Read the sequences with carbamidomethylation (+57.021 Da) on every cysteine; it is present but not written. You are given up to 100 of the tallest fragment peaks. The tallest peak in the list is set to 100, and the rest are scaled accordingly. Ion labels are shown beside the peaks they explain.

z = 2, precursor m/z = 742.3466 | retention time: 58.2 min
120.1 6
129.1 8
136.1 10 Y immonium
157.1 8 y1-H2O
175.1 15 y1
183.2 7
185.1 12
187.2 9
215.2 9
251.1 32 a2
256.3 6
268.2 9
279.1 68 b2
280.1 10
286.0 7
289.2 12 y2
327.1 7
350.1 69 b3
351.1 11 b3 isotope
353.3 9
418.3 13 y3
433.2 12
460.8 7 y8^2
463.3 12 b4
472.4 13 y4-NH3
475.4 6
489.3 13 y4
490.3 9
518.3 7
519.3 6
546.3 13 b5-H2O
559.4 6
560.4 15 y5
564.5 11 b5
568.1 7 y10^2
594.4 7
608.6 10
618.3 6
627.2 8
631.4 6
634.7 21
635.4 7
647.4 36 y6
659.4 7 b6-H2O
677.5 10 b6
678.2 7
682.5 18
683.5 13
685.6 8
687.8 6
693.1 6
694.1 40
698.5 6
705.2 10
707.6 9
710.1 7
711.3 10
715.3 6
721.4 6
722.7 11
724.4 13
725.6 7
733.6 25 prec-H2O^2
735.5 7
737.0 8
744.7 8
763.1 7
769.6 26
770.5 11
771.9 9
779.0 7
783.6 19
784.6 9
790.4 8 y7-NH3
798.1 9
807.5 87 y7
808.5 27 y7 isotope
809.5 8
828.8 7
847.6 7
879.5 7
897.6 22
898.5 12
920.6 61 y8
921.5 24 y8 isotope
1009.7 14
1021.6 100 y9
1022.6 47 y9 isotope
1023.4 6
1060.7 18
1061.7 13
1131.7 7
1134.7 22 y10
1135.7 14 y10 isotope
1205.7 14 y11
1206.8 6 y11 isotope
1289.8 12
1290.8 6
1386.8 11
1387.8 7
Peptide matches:
#1 DYALTLCSAAENR, probability 0.99
Mods: only the fixed ones | Monoisotopic mass: 1482.6773 Da | Share of listed intensity explained: 55% | Backbone bonds with an ion: 11 of 12 | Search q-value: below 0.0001 | Precursor neutral mass: 1482.679 Da | Order not fixed by the main ion series: D1-Y2

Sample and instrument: The biological source of the sample is Toxoplasma gondii. Cryo-EM structures of the Toxoplasma gondii conoid complexes were determined and conoid proteins identified. Proteomics of isolated conoid preparations (gel-separated, pooled sections) supported protein identification; a single run is deposited. Proteolysis was carried out with trypsin. The instrument in this experiment was Orbitrap Eclipse. Fragment m/z values are accurate only to about 0.5.